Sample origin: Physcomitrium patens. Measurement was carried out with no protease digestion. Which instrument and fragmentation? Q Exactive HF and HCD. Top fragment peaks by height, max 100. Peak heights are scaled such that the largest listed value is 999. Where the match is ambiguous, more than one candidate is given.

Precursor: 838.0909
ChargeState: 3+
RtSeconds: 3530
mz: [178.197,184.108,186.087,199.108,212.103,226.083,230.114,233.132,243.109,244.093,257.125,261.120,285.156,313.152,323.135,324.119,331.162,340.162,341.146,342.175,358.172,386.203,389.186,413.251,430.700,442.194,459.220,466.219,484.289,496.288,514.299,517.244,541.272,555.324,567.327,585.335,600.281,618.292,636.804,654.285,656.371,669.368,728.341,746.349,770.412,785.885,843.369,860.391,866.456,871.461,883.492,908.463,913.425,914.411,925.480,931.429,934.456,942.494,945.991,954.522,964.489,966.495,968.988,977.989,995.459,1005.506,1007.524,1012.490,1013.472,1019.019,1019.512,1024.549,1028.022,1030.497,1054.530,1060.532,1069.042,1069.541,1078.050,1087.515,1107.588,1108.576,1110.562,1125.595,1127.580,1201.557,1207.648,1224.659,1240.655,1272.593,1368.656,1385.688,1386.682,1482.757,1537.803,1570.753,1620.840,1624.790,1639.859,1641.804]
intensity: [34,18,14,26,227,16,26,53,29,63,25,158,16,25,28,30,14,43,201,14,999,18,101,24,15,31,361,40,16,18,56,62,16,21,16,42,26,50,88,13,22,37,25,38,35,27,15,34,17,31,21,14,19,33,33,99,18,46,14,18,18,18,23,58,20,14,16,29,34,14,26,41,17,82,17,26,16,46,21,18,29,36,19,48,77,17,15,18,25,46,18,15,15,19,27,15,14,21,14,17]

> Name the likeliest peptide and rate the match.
{"M[Oxidation]LQQTQNAVGNALNAAKNAVTPNQ": 0.99}

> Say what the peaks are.
184.108 = int(PN-CO), 186.087 = int(NA), 199.108 = int(TP), 212.103 = int(PN), 230.114 = int(QT), 233.132 = a2, 243.109 = y2-H2O, 244.093 = y2-NH3, 257.125 = int(QQ), 261.120 = y2, 285.156 = int(NAV), 313.152 = int(TPN), 340.162 = y3-H2O, 341.146 = y3-NH3, 342.175 = int(NAVG), 358.172 = y3, 386.203 = int(NAVT), 389.186 = b3, 413.251 = int(KNAV), 442.194 = y4-NH3, 459.220 = y4, 517.244 = b4, 600.281 = b5-H2O, 618.292 = b5, 728.341 = b6-H2O, 746.349 = b6, 843.369 = b7-NH3, 860.391 = b7, 871.461 = y8, 913.425 = b8-H2O, 914.411 = b8-NH3, 925.480 = y9-NH3, 931.429 = b8, 942.494 = y9, 966.495 = b9-CH4SO, 968.988 = b19-H2O++, 977.989 = b19++, 1012.490 = b9-H2O, 1013.472 = b9-NH3, 1019.019 = b20-NH3++, 1030.497 = b9, 1069.042 = b21-H2O++, 1069.541 = b21-NH3++, 1078.050 = b21++, 1087.515 = b10, 1110.562 = y11-NH3, 1127.580 = y11, 1201.557 = b11, 1240.655 = y12, 1272.593 = b12, 1368.656 = b13-NH3, 1385.688 = b13, 1386.682 = b13 isotope, 1482.757 = y15, 1570.753 = b15, 1624.790 = b16-NH3, 1641.804 = b16